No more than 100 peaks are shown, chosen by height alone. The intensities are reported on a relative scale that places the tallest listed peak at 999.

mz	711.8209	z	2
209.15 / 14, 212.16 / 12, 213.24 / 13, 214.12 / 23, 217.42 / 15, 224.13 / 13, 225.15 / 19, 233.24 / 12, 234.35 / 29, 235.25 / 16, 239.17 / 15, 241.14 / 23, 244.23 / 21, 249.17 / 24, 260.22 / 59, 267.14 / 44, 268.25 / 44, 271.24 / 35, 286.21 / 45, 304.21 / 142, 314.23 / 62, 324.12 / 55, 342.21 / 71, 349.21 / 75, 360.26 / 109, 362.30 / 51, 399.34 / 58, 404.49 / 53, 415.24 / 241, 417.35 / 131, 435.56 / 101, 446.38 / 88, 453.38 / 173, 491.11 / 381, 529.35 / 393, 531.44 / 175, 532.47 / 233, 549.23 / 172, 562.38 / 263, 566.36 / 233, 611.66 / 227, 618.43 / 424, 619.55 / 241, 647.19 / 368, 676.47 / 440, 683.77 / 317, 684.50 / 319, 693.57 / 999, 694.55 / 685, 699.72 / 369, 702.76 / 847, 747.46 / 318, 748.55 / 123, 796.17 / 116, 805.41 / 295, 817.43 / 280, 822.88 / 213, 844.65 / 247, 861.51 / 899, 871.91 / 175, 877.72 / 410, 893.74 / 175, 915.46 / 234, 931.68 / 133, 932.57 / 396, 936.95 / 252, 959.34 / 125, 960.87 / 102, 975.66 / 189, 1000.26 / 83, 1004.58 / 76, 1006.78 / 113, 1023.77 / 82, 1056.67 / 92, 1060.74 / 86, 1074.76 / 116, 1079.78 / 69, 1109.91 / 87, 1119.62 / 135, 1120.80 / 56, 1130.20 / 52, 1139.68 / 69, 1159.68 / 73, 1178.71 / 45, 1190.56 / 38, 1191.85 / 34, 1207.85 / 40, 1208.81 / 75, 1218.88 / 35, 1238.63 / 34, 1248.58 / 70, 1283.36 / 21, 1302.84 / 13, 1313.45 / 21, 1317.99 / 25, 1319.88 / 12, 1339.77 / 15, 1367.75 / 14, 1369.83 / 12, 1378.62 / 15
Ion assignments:
mz,ion
286.21,y2-H2O
304.21,y2
342.21,b3-H2O
360.26,b3
399.34,y3-H2O
417.35,y3
491.11,b4
531.44,y4
532.47,y9^2
562.38,b5
618.43,y5
676.47,b6
702.76,prec-H2O^2
747.46,y6
748.55,y6+i
805.41,b7
861.51,y7
915.46,y8-NH3
932.57,y8
1119.62,b10
1120.80,b10+i
1248.58,b11
Peptide call: [-17.0265]-QTFMANESNIER (confidence 0.99)
Modified residues: cyclisation to pyroglutamate on the N-terminus; Chemical formula: C59H91N17O22S; Mass error: +1.9 ppm; Share of listed intensity explained: 38%; Bond coverage: 9 of 11

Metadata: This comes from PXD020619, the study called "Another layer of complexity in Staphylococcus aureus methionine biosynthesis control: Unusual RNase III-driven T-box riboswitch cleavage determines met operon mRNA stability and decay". The material is from Staphylococcus aureus subsp. aureus str. Newman. Sample conditions: strain: Newman; material: cells; medium: chemically defined medium without methionine; treatment: methionine addition after methionine deprivation; dose: 10 mM methionine. Peptides were produced with trypsin as the protease. The fragment scans are low resolution (about ±0.5 m/z).